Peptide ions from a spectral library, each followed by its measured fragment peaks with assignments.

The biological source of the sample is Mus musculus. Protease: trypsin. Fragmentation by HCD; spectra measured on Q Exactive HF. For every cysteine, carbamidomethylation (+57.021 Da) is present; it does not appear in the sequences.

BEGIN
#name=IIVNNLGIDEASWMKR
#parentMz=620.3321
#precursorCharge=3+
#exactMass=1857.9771
m/z,relative abundance %,Ion
129.102,19,
130.086,3,
132.502,3,
136.076,5,
141.102,3,
143.118,7,int. LG-CO
147.113,5,
159.092,6,Imm-W
169.097,7,
171.112,7,int. LG
175.087,7,
175.119,23,y1
183.113,5,
184.072,4,
185.165,7,int. IV-CO
197.092,4,
197.128,4,
199.180,100,a2
200.139,16,int. NL-CO
201.123,4,int. ID-CO
212.066,6,
213.159,4,int. IV
214.118,25,int. VN
215.139,7,
217.137,16,
227.175,40,b2
228.134,10,int. NL
229.094,20,int. NN
229.118,3,int. ID
243.135,5,
245.077,4,int. DE
245.132,3,
260.197,4,
271.140,3,
285.155,4,int. NLG
286.138,8,int. GID
297.155,4,
303.213,6,y2
306.159,7,
311.133,5,
325.152,4,
328.161,27,int. VNN
334.154,3,
342.176,11,int. NNL
379.198,4,
382.169,6,
396.225,5,
399.202,4,
413.251,6,
434.253,7,y3
441.242,7,int. IVNN
464.217,4,
481.246,3,
511.740,5,y8++
554.331,4,b5
566.310,4,
568.281,4,y9++
594.325,5,
596.792,17,y10++
598.269,5,
653.333,10,y11++
664.336,3,
671.863,4,
672.357,4,
686.853,5,
687.354,8,
689.349,3,y5-H2O
692.337,4,
693.341,4,
702.339,3,
707.362,19,y5
710.354,11,y12++
711.345,7,
758.379,5,
758.862,8,y13-NH3++
767.378,11,y13++
767.877,12,y13++ 13C
769.418,6,
778.400,23,y6
808.402,5,y14-NH3++
816.913,19,y14++
867.438,8,
873.442,4,
882.493,5,
889.435,4,y7-H2O
892.447,3,
907.443,27,y7
944.520,3,
953.531,4,
996.482,15,
1004.466,6,y8-H2O
1005.446,4,y8-NH3
1022.471,64,y8
1135.555,18,y9
1174.572,5,y10-H2O
1175.558,5,y10-NH3
1192.577,93,y10
1305.658,15,y11
1419.708,7,y12
1420.686,4,
END
How sure: 0.99

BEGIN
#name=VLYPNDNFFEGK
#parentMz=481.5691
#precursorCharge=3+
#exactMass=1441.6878
m/z,relative abundance %,Ion
100.117,4,
101.072,4,
102.055,21,Imm-E
103.054,9,
107.581,5,
110.071,12,
112.087,6,
114.056,7,
115.087,5,
120.081,100,Imm-F
125.071,6,
129.102,70,y1-H2O
130.049,7,
130.086,13,y1-NH3
136.075,63,Imm-Y
147.112,22,y1
150.640,4,
157.133,10,
158.092,4,
159.091,5,
167.081,5,
173.128,10,
175.119,19,
185.164,56,a2
186.124,9,y2-H2O
187.107,4,y2-NH3
197.128,7,
199.180,8,
201.123,11,
204.134,59,y2
212.103,21,int. PN
213.159,42,b2
215.139,4,
228.133,6,
230.075,6,int. ND
232.661,4,
235.106,4,
243.097,7,
249.124,5,
249.159,10,
267.149,6,
275.190,5,
284.140,6,
288.203,7,
294.333,4,
303.940,15,
307.172,4,
315.165,30,y3-H2O
315.202,6,
325.187,9,
327.129,21,int. PND
333.175,25,y3
355.173,6,
376.222,11,b3
395.202,8,
403.228,5,
424.145,6,
441.170,8,int. PNDN
462.227,5,
468.258,5,
483.238,6,
496.606,4,
503.295,6,
540.642,5,
604.348,14,
605.348,14,
627.313,17,y5
629.301,12,
730.345,4,
741.347,7,
915.466,6,
970.430,5,y8
1336.902,6,
END
How sure: 0.99

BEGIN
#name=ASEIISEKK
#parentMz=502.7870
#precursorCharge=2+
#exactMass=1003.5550
m/z,relative abundance %,Ion
72.082,7,
74.061,10,
83.061,12,
84.045,7,Imm-E-H2O
84.082,63,Imm-K-NH3
86.097,44,Imm-L/I
101.108,7,Imm-K
102.056,40,Imm-E
110.072,15,
113.072,11,
129.103,99,y1-H2O
130.087,18,y1-NH3
131.082,40,a2
141.067,33,b2-H2O
147.114,31,y1
159.077,44,b2
167.056,10,
169.099,9,
169.325,8,
175.120,15,
187.147,9,
189.087,18,int. SE-CO
199.072,21,int. SE-H2O
215.140,20,int. EI-CO
217.083,27,int. SE
240.136,18,int. EK-H2O
242.113,10,
243.136,15,int. EI
251.152,11,
258.147,8,int. EK
270.109,75,b3-H2O
275.209,49,y2
288.120,54,b3
299.064,41,
302.687,7,y5++
303.953,25,
312.158,9,int. SEI-H2O
330.169,15,int. SEI
344.978,8,
345.181,11,int. SEK
359.033,8,
373.211,16,a4
373.710,17,
383.195,8,b4-H2O
401.207,27,b4
404.253,11,y3
414.748,36,y7-H2O++
415.040,15,
421.218,8,b8-NH3++
430.222,57,
439.226,52,
446.738,9,
467.267,39,y8++
485.270,10,
491.285,77,y4
493.782,9,precursor-H2O++
494.270,57,precursor-NH3++
604.369,100,y5
717.453,73,y6
746.411,11,
846.499,25,y7
933.530,9,y8
END
How sure: 0.99

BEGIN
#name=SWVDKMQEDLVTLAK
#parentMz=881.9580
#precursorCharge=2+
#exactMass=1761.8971
m/z,relative abundance %,Ion
129.102,100,y1-H2O
130.065,7,
130.086,19,y1-NH3
132.081,9,
136.076,27,
147.113,35,y1
159.091,15,Imm-W
173.128,14,
175.118,11,
187.087,11,
187.144,22,
197.129,9,
200.139,16,y2-H2O
201.124,24,y2-NH3
215.139,25,
218.150,27,y2
226.118,14,
229.119,8,
240.134,7,
243.133,7,
244.130,14,
246.124,40,a2
258.145,7,
274.118,85,b2
283.143,12,
310.176,13,
327.166,7,
331.234,15,y3
373.186,12,b3
375.224,9,
432.281,32,y4
486.262,9,
488.214,8,b4
503.318,10,
538.287,7,
568.809,13,
569.302,7,
574.357,22,
616.306,8,b5
616.787,7,b10++
626.328,10,
638.354,14,y11++
644.438,10,y6
687.444,19,
695.868,9,y12++
724.369,12,
729.339,10,b6-H2O
741.146,8,
741.395,15,
741.634,12,
741.886,7,
745.405,11,y13++
747.353,15,b6
748.343,7,
759.471,9,y7
788.492,40,
810.452,10,
837.447,11,
841.413,7,
846.367,8,
852.413,9,
873.445,8,precursor-NH3++
876.418,7,
888.512,17,y8
889.490,7,
901.586,21,
902.604,9,
909.923,9,
938.506,8,
939.494,8,
942.466,15,
959.452,8,
991.395,10,
992.414,7,
999.527,7,y9-NH3
1002.526,7,
1016.567,22,y9
1030.640,10,
1030.983,14,
1031.470,16,
1058.538,8,
1079.525,15,
1104.492,10,
1119.471,17,b9
1129.560,7,
1136.611,21,
1138.569,7,
1147.603,42,y10
1163.498,12,
1164.498,19,
1165.482,9,
1232.564,15,b10
1275.687,11,y11
1276.603,8,
1277.562,11,
1390.726,25,y12
1446.742,74,
1462.660,12,
1489.778,7,y13
1490.790,8,y13 13C
END
How sure: 0.99

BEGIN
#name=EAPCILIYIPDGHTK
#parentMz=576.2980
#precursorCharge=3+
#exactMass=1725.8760
m/z,relative abundance %,Ion
119.049,4,
120.081,28,
129.102,29,y1-H2O
130.086,6,y1-NH3
136.075,56,Imm-Y
143.117,4,
147.112,11,y1
155.082,8,
158.092,5,
159.092,8,
167.081,4,
173.092,15,a2
175.119,15,
183.076,5,b2-H2O
183.114,4,
185.092,4,
185.165,17,
186.087,5,
199.180,5,
200.139,4,
201.087,12,b2
201.123,9,
212.102,4,
213.086,4,
213.158,5,
227.175,4,
230.095,6,
233.165,5,
234.145,6,
242.150,6,
244.092,4,
247.143,5,
249.158,10,
258.089,23,
277.157,6,
280.164,7,
294.181,4,
299.170,5,
303.953,9,
327.663,24,y6++
330.179,4,
343.178,8,
371.174,30,int. PCI
379.172,4,
381.215,7,
407.166,8,int. PDGH
434.242,4,
442.242,17,y4
452.250,10,
456.264,4,
460.231,4,
484.259,25,int. PCIL
490.204,7,
508.218,7,int. PDGHT
525.246,4,
526.227,4,
532.939,5,
551.318,14,
553.244,9,b5-H2O
553.322,5,
557.267,9,y5
571.253,6,b5
574.326,6,
597.344,17,int. PCILI
598.336,4,
618.300,4,
636.311,19,y6-H2O
645.367,4,
650.388,8,
654.319,100,y6
666.316,10,
684.338,12,b6
687.334,8,
732.409,5,
743.877,24,
749.329,4,
758.335,4,
760.404,18,int. PCILIY
762.403,4,
765.471,4,
767.402,15,y7
778.441,7,
779.418,6,b7-H2O
782.417,7,
790.392,6,
797.421,10,b7
799.400,9,
815.411,7,
815.931,4,
853.456,6,
889.466,4,
890.451,8,
903.477,9,
907.482,5,
908.467,4,
930.467,17,y8
938.472,5,
960.492,5,b8
1043.548,6,y9
1156.613,5,
END
How sure: 0.99

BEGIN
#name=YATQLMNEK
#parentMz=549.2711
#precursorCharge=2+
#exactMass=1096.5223
m/z,relative abundance %,Ion
84.045,17,Imm-E-H2O
84.081,18,Imm-K-NH3
86.097,42,Imm-L/I
91.055,5,
101.071,9,Imm-Q
102.055,10,Imm-E
110.072,7,
112.087,4,
119.082,4,
120.081,7,
127.087,4,
129.066,4,
129.102,31,y1-H2O
130.087,8,y1-NH3
131.082,3,
131.118,5,
136.076,100,Imm-Y
143.082,4,
147.113,9,y1
155.082,4,
158.093,8,
167.082,5,
173.093,5,
173.129,3,
175.119,38,
183.114,6,
183.149,4,
185.093,4,
185.166,8,
187.146,8,
195.076,9,
199.181,5,
201.124,5,
205.098,3,
207.113,35,a2
211.859,4,
211.883,3,
212.103,10,
213.086,4,
215.116,3,
216.099,4,
217.084,4,
227.176,5,
230.114,12,
233.094,4,
233.166,4,
235.108,22,b2
240.098,5,
241.083,4,
244.095,6,
245.078,5,
251.104,5,
258.113,4,
258.147,6,y2-H2O
261.161,5,
279.098,11,
288.202,21,
303.214,5,
303.953,4,
305.162,23,
318.181,4,
322.188,3,
326.159,3,
328.200,9,
343.201,5,int. TQL
373.178,3,y3-NH3
390.135,3,
390.202,12,y3
393.181,4,
418.188,4,
425.752,9,
454.190,3,
454.254,17,
454.764,3,
458.736,5,y8-H2O++
518.191,5,
519.724,4,
521.240,17,y4
531.328,4,
532.297,6,
535.317,4,
553.326,5,
621.300,4,
626.347,3,
634.323,19,y5
647.235,4,
660.334,3,
666.409,8,
673.353,4,
675.314,5,
703.340,5,
708.339,3,b6
745.358,5,y6-NH3
753.443,8,
762.389,7,y6
775.295,4,
863.431,17,y7
864.447,5,
916.456,3,y8-H2O
934.476,7,y8
END
How sure: 0.99